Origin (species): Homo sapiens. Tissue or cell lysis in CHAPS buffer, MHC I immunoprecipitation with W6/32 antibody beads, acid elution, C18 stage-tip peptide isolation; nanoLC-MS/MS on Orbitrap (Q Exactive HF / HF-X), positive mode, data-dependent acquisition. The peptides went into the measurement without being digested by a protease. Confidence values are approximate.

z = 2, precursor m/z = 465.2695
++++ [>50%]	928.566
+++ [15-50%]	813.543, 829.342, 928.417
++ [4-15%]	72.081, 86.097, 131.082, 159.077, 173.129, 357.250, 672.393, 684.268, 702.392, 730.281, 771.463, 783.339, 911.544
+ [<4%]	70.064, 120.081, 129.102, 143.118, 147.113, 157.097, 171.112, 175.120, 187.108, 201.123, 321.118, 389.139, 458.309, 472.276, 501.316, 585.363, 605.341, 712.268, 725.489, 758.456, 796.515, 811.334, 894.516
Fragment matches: immonium V = 72.081 | y6 = 672.393 | y3 = 357.250 | a2 = 131.082 | y7 = 771.463 | b2 = 159.077 | immonium L/I = 86.097 | y1-H2O = 129.102 | immonium P = 70.064 | y5 = 585.363 | y4 = 472.276 | y1 = 147.113
Suggested sequence: SAVSLDPIK
Confidence in the match: very strong, 99%
PTMs: none
Chemical formula: C41H72N10O14
Calculated monoisotopic mass: 928.5229 Da
Precursor error: +1.6 ppm
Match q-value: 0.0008